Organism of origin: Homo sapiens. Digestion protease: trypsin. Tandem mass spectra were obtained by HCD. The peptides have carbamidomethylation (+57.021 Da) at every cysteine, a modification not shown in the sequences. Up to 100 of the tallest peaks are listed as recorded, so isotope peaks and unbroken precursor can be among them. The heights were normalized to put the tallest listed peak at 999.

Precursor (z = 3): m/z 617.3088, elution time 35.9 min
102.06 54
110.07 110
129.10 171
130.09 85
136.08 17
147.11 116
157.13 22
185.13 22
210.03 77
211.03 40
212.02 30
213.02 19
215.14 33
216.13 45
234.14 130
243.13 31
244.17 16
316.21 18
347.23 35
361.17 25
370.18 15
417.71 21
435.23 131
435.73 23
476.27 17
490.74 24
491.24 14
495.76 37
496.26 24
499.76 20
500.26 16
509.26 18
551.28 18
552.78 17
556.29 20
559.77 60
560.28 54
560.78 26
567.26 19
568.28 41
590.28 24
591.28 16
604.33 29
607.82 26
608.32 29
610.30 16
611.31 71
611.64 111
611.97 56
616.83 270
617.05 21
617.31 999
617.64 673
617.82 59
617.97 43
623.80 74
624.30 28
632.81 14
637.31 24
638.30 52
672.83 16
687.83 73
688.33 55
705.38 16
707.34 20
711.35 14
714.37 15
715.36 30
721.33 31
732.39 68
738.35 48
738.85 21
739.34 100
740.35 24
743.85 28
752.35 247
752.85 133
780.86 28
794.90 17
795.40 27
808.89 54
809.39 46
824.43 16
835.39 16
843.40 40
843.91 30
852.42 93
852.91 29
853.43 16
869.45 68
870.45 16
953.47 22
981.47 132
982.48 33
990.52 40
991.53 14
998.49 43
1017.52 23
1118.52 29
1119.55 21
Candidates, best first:
1) (pyro)-QGGRGAGATLEHQQEISK, probability 0.99
Calculated mass: 1848.9078 Da; Precursor mass error: -1.8 ppm; Matched intensity: 74%; Backbone bonds with an ion: 11 of 17; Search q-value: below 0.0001; Taxon: Homo sapiens; Order not shown by the fragments: Q1-G7
Identified fragments: {"102.06": "imm E", "110.07": "imm H", "129.10": "y1-18", "130.09": "y1-17", "147.11": "y1", "215.14": "int TL", "216.13": "y2-18", "234.14": "y2", "243.13": "int LE", "347.23": "y3", "361.17": "b9-18^2", "370.18": "b9^2", "417.71": "b10-18^2", "435.23": "y7^2", "435.73": "y7^2 13C", "476.27": "y4", "490.74": "y8-18^2", "491.24": "y8-18^2 13C", "556.29": "y9^2", "559.77": "b12^2", "567.26": "b7", "604.33": "y5", "610.30": "a8", "611.31": "parent-18^3", "611.64": "parent-17^3", "611.97": "parent-17^3 13C", "617.31": "parent^3", "617.64": "parent^3 13C", "623.80": "b13^2", "624.30": "b13^2 13C", "638.30": "b8", "687.83": "b14^2", "688.33": "b14^2 13C", "711.35": "a9", "714.37": "y6-18", "715.36": "y6-17", "721.33": "b9-18", "732.39": "y6", "739.34": "b9", "740.35": "b9 13C", "752.35": "b15^2", "752.85": "b15^2 13C", "808.89": "b16^2", "809.39": "b16^2 13C", "843.40": "b17-18^2", "843.91": "b17-18^2 13C", "869.45": "y7", "870.45": "y7 13C", "981.47": "b11", "982.48": "b11 13C", "998.49": "y8", "1118.52": "b12"}